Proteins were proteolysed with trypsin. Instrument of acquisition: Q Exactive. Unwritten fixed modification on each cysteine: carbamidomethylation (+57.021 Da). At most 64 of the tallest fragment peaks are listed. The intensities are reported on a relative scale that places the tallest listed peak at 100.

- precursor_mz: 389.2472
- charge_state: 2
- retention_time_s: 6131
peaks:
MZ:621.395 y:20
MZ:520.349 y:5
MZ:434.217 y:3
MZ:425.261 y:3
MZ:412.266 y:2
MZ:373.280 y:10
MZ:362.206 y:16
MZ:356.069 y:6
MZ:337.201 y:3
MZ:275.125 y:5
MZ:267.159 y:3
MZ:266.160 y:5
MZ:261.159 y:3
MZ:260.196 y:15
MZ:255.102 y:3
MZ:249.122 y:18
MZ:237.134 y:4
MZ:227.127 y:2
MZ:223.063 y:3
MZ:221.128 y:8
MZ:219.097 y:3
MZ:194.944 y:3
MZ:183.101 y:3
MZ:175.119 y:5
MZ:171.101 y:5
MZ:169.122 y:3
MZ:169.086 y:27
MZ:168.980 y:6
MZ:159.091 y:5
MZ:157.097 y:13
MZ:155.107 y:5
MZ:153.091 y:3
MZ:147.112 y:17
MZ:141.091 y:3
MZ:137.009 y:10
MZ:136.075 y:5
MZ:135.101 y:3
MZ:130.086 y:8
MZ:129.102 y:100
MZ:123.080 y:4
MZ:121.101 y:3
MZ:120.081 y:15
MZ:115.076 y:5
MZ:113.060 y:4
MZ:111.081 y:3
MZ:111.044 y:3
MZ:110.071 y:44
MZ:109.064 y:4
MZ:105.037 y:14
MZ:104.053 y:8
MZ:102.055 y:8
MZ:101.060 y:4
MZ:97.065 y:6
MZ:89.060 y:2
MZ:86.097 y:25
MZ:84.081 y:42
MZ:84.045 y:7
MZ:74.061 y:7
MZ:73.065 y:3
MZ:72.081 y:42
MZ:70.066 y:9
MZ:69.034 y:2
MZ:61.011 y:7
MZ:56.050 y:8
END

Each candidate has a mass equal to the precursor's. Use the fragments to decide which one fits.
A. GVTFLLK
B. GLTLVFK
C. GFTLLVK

The peptide is GVTFLLK (A).

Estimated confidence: firm
Matched peaks:
ion	m/z
a(2)	129.102
immonium K-NH3	84.081
immonium V	72.081
immonium L/I	86.097
y(5)	621.395
int TF	249.122
y(1)	147.112
int TFL	362.206
y(2)	260.196
immonium F	120.081
b(2)	157.097
y(3)	373.280
y(1)-NH3	130.086
int TF-CO	221.128
immonium T	74.061
y(4)	520.349
int FL	261.159